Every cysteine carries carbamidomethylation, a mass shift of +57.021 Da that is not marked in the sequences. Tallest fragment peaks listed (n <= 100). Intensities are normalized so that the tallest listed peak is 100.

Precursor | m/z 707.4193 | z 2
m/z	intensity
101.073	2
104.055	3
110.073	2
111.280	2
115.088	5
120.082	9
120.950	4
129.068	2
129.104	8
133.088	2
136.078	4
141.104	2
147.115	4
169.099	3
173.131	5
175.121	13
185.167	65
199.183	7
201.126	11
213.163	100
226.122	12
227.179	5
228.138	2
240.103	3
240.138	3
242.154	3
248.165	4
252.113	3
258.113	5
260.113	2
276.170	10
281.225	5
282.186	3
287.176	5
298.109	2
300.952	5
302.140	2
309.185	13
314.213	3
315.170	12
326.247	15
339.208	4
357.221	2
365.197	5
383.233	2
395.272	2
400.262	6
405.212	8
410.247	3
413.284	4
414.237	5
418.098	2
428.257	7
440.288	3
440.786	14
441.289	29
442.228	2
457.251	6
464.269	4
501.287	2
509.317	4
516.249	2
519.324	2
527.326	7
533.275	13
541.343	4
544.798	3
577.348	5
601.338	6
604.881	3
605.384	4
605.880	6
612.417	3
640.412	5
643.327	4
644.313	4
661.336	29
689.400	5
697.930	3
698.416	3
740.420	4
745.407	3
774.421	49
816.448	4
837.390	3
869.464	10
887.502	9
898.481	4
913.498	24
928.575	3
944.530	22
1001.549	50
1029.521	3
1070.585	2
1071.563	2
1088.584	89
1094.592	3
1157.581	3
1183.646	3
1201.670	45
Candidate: VLLSGGIIQQETR
How sure: 0.99
Calculated monoisotopic mass: 1412.7987 Da; Share of listed intensity explained: 67%; Cleavages seen: 11 of 12; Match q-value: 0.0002; Protein match: Aspartyl/glutamyl-tRNA(Asn/Gln) amidotransferase subunit B (gatB, A0A2R7ZYQ8); Taxon: Carnobacterium divergens; Precursor neutral mass: 1412.824 Da; Stretches of unproven order: V1-L2
Matched peaks: Q immonium at 101.073 | int. LS-CO at 173.131 | y_1 at 175.121 | a_2 at 185.167 | int. LL-CO at 199.183 | int. LS at 201.126 | b_2 at 213.163 | int. LL at 227.179 | int. GGI at 228.138 | int. QE-H2O at 240.103 | int. IQ at 242.154 | int. QE at 258.113 | y_2 at 276.170 | int. LLS at 314.213 | int. LSGG at 315.170 | b_3 at 326.247 | b_4-H2O at 395.272 | y_3 at 405.212 | b_4 at 413.284 | b_6-H2O at 509.317 | y_4-NH3 at 516.249 | b_6 at 527.326 | y_4 at 533.275 | y_10(2+) at 544.798 | y_11(2+) at 601.338 | a_7 at 612.417 | b_7 at 640.412 | y_5-H2O at 643.327 | y_5-NH3 at 644.313 | y_5 at 661.336 | prec-H2O(2+) at 698.416 | y_6 at 774.421 | y_7 at 887.502 | y_8 at 944.530 | y_9 at 1001.549 | y_10-NH3 at 1071.563 | y_10 at 1088.584 | y_11 at 1201.670

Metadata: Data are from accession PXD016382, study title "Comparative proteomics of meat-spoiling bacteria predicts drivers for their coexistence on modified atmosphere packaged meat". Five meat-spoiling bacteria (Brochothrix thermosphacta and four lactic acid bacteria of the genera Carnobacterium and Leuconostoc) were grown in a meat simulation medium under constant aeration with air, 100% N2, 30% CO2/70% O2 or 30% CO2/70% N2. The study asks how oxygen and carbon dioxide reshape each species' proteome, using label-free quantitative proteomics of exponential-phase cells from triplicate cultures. Sample conditions: material: bacterial cells; medium: meat simulation medium; time: exponential growth phase. Protein cleavage by trypsin. The peptide ions were fragmented by HCD; the mass spectrometer was Q Exactive HF-X.